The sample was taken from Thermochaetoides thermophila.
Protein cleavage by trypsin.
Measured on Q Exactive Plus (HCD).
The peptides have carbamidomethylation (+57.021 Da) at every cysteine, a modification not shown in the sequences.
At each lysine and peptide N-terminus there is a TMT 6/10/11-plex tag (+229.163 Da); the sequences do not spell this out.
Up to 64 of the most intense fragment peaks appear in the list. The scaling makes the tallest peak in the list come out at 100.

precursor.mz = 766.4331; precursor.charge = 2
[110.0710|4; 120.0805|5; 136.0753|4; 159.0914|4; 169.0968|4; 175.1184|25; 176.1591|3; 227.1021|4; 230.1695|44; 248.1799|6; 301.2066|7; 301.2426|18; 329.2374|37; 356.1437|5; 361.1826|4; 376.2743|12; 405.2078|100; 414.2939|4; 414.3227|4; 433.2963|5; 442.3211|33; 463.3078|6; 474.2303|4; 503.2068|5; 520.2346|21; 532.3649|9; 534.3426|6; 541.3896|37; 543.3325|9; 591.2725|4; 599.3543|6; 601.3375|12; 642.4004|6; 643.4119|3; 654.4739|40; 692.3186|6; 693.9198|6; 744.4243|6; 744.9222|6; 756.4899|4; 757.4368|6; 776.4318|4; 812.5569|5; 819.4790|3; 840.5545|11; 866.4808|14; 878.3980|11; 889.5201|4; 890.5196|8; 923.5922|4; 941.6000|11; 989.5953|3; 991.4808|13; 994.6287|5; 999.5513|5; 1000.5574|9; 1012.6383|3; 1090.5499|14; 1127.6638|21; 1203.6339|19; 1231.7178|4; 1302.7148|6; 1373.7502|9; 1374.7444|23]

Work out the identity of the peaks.
| m/z | ion |
|---|---|
| 159.0914 | imm(W) |
| 175.1184 | y1 |
| 230.1695 | whole tag |
| 301.2426 | a1 |
| 329.2374 | b1 |
| 405.2078 | y3 |
| 414.3227 | a2 |
| 442.3211 | b2 |
| 503.2068 | y4-NH3 |
| 520.2346 | y4 |
| 541.3896 | b3 |
| 591.2725 | y5 |
| 654.4739 | b4 |
| 692.3186 | y6 |
| 757.4368 | p-H2O++ |
| 812.5569 | a5 |
| 840.5545 | b5 |
| 878.3980 | y7 |
| 923.5922 | b6-H2O |
| 941.6000 | b6 |
| 991.4808 | y8 |
| 994.6287 | b7-H2O |
| 1012.6383 | b7 |
| 1090.5499 | y9 |
| 1127.6638 | b8 |
| 1203.6339 | y10 |

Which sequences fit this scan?
VIVLWTAN(deam)TER (0.99)

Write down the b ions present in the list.
b1, b2, b3, b4, b5, b6, b7 and b8.